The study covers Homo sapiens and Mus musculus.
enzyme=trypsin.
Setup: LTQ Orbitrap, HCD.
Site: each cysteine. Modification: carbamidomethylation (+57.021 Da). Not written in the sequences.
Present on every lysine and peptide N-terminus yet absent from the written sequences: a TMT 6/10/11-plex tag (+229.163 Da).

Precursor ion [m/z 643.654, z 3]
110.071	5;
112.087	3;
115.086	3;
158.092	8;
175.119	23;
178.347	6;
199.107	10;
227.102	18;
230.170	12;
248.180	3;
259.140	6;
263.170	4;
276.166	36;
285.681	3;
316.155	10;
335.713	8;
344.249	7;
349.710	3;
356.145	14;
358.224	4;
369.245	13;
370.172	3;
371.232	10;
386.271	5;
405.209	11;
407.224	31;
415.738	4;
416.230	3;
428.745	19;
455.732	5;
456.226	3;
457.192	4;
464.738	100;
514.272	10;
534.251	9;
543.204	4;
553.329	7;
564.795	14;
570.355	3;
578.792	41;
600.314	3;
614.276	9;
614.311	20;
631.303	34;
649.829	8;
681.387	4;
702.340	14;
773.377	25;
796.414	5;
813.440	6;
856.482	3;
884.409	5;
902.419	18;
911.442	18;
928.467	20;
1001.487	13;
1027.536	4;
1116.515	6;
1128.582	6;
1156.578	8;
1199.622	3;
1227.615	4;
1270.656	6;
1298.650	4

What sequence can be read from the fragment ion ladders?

The precursor appears at m/z 643.654 with charge 3+; its neutral mass is 1927.940 Da.

y series | from C-terminus | start H2O + H+ (19.018):
y1 175.119: +156.101 = R
y2 276.166: +101.047 = T
y3 405.209: +129.043 = E
y4 534.251: +129.042 = E
y5 631.303: +97.052 = P
y6 702.340: +71.037 = A
y7 773.377: +71.037 = A
y8 902.419: +129.042 = E
y9 1001.487: +99.068 = V
y10 1116.515: +115.028 = D
Step from the last y ion to MH+: 812.43 = a gap, left open

Reading from the N-terminal end, the b series starts at a proton (1.007):
b1 386.271: +385.264 = R with the terminal +229.16
b3 570.355: +184.084 = maybe P + S; order not shown
b5 813.440: +243.085 = maybe D + Q, or E + N, or G + W; order not shown
b6 928.467: +115.027 = D
b7 1027.536: +99.069 = V
b8 1156.578: +129.042 = E
b9 1227.615: +71.037 = A
b10 1298.650: +71.035 = A

Result: R[184.084][243.085]DVEAAPEETR, incomplete where a mass is shown.

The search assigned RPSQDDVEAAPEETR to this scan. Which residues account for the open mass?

- PS: calculated 184.085, observed 184.084
- QD: calculated 243.086, observed 243.085
The whole peptide comes to 1927.944 Da, against 1927.940 measured.

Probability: 99%
Matched peaks: {"175.119": "y1", "276.166": "y2", "405.209": "y3", "534.251": "y4", "631.303": "y5", "316.155": "y5 2+", "702.340": "y6", "773.377": "y7", "902.419": "y8", "1001.487": "y9", "1116.515": "y10", "386.271": "b1", "570.355": "b3", "285.681": "b3 2+", "349.710": "b4 2+", "813.440": "b5", "407.224": "b5 2+", "928.467": "b6", "464.738": "b6 2+", "1027.536": "b7", "514.272": "b7 2+", "1156.578": "b8", "578.792": "b8 2+", "1227.615": "b9", "614.311": "b9 2+", "1298.650": "b10", "649.829": "b10 2+", "158.092": "y1-NH3", "259.140": "y2-NH3", "614.276": "y5-NH3", "884.409": "y8-H2O", "553.329": "b3-NH3", "681.387": "b4-NH3", "796.414": "b5-NH3", "911.442": "b6-NH3", "455.732": "b6-H2O 2+", "456.226": "b6-NH3 2+", "1128.582": "a8", "1199.622": "a9", "1270.656": "a10", "199.107": "PE-CO internal", "227.102": "PE internal", "356.145": "PEE internal", "457.192": "PEET internal", "543.204": "PSQDD internal", "112.087": "immonium R-NH3", "230.170": "cleaved tag"}